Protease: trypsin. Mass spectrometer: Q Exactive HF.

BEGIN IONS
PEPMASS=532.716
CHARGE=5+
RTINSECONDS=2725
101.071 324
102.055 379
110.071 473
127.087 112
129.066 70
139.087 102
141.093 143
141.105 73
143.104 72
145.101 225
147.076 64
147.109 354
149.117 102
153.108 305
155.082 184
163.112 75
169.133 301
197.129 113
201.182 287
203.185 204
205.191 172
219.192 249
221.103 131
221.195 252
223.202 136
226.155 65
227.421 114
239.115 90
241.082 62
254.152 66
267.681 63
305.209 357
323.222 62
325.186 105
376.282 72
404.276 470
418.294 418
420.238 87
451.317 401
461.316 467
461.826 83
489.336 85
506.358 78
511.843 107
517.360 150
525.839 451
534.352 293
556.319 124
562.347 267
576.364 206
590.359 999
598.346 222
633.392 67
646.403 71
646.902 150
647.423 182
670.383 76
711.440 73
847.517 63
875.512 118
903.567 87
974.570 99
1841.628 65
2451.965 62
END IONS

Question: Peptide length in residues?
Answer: 15 residues.

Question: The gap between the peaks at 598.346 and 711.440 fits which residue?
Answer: Spacing 113.094 -> leucine or isoleucine (L/I), residue mass 113.084.

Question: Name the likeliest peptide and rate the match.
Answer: [+304.2054]-IAK[+304.2054]EEIFGPVQQIM[+15.9949]K[+304.2054] - 99%

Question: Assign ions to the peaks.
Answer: b5++ (590.359); b3++ (461.316); b4++ (525.839); b1 (418.294); y1 (451.317); Imm-E (102.055); cleaved tag (305.209); Imm-Q (101.071); y2-CH4SO (534.352); y2 (598.346); b6++ (646.902); internal-PVQ (325.186); b2 (489.336); y3 (711.440)